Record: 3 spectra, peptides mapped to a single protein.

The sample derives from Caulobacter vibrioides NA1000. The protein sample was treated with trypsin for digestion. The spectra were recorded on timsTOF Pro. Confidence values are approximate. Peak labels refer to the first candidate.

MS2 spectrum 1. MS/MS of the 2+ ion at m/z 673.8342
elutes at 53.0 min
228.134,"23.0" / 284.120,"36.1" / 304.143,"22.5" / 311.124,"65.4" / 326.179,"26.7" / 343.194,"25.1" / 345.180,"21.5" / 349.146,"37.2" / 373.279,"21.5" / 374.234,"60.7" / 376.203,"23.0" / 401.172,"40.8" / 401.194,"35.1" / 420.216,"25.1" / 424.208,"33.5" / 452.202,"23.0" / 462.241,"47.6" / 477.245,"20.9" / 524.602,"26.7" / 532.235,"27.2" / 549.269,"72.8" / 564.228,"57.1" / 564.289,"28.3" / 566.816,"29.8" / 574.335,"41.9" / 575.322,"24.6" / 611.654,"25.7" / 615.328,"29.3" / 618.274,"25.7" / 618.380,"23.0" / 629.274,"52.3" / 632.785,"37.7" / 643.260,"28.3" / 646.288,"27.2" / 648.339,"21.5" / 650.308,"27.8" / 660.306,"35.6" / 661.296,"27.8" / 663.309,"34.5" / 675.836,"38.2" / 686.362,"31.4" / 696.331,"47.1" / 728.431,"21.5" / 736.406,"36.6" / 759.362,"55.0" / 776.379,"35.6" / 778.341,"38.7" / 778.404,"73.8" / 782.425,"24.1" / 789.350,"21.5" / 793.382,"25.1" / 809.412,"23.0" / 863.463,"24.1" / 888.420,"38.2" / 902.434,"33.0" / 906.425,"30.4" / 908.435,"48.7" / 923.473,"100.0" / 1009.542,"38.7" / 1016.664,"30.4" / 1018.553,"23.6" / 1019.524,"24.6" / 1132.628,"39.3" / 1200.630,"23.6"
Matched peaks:
mz,ion
311.124,y2
424.208,y3
228.134,b2
549.269,b5
663.309,b6
532.235,b5-NH3
646.288,b6-NH3
759.362,b7-NH3
1019.524,b9-NH3
First choice: VQGYTNLFLYE (almost certain)

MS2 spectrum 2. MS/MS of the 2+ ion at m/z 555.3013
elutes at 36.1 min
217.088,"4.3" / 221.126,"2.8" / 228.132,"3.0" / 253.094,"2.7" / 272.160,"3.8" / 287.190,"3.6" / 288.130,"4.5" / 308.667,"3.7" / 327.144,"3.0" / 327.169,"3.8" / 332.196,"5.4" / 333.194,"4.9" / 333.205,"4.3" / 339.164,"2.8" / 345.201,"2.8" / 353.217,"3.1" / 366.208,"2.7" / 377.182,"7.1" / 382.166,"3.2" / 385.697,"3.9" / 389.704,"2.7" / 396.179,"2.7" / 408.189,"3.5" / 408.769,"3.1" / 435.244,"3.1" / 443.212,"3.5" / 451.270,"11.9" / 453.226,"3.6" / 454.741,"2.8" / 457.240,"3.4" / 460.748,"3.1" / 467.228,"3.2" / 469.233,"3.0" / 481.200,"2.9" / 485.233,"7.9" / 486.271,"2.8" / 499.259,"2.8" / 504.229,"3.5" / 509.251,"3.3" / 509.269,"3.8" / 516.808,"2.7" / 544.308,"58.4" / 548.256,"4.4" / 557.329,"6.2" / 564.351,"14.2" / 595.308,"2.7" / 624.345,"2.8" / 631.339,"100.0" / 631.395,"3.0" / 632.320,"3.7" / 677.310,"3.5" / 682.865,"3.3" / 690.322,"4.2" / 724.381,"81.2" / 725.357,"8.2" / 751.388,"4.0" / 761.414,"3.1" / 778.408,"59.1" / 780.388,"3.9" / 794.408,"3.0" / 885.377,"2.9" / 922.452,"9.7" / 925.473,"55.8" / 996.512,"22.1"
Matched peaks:
mz,ion
544.308,y6
631.339,y7
778.408,y8
389.704,y8^2+
925.473,y9
996.512,y10
332.196,b3
272.160,y3-NH3
First choice: IAFFSPASAAK (almost certain)

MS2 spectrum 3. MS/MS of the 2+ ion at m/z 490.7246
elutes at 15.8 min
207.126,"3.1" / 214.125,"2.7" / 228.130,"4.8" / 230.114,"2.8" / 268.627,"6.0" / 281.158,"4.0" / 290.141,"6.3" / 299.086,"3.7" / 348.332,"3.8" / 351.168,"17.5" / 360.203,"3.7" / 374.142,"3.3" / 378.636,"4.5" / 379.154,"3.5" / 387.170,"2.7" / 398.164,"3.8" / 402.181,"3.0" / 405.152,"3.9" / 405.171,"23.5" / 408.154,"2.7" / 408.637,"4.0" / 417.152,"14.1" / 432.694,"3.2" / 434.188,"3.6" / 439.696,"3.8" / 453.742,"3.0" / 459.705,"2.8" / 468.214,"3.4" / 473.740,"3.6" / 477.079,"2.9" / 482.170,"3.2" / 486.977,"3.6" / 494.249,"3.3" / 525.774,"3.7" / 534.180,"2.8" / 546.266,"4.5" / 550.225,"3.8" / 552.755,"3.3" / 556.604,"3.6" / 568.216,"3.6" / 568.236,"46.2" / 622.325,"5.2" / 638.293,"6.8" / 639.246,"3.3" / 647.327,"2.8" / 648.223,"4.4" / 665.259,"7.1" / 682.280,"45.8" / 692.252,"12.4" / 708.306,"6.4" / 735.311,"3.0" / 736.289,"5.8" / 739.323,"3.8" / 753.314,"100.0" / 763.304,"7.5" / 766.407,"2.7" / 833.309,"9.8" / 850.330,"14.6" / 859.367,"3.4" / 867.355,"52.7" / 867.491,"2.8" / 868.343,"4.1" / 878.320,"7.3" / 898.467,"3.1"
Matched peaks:
mz,ion
290.141,y2
405.171,y3
568.236,y4
682.280,y5
753.314,y6
867.355,y7
434.188,y7^2+
228.130,b2
387.170,y3-H2O
550.225,y4-H2O
665.259,y5-NH3
735.311,y6-H2O
736.289,y6-NH3
850.330,y7-NH3
281.158,b3-H2O
First choice: LNANYDRD (almost certain)

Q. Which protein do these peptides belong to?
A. TonB-dependent receptor (CCNA_02048, A0A0H3C9P0).

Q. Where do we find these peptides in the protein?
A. LNANYDRD (279-286), IAFFSPASAAK (492-502), VQGYTNLFLYE (649-659).

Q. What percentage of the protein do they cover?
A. 30 of 726 residues, which is 4%.